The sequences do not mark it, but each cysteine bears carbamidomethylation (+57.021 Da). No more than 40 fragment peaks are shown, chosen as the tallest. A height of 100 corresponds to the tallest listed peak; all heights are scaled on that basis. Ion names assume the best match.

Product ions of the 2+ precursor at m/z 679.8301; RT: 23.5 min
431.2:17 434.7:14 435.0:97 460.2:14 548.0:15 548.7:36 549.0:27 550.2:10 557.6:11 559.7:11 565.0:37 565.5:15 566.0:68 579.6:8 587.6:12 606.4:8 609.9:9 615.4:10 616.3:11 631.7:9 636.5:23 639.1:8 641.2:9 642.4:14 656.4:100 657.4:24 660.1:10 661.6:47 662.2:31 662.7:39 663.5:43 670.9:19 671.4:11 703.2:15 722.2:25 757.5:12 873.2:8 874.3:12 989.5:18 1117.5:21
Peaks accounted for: y(5) = 656.4; y(5) 13C = 657.4; y(9) = 1117.5; p-H2O^2 = 670.9; y(8) = 989.5; y(3) = 431.2; b(6) = 703.2; y(7) = 874.3
Candidate: LQQDSMPQQQR
Conf.: almost certain
Other contenders: none
Cleavages seen: 5 of 10
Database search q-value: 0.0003
Precursor neutral mass: 1357.646 Da
Stretches of unproven order: L1-Q2, S5-M6, P7-Q8, Q9-R11

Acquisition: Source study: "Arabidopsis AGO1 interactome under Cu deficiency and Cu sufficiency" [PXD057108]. Taxon: Arabidopsis thaliana. Enzyme used for proteolysis: trypsin. MS/MS on Orbitrap Fusion, fragmentation by CID. Fragment m/z values are accurate only to about 0.5.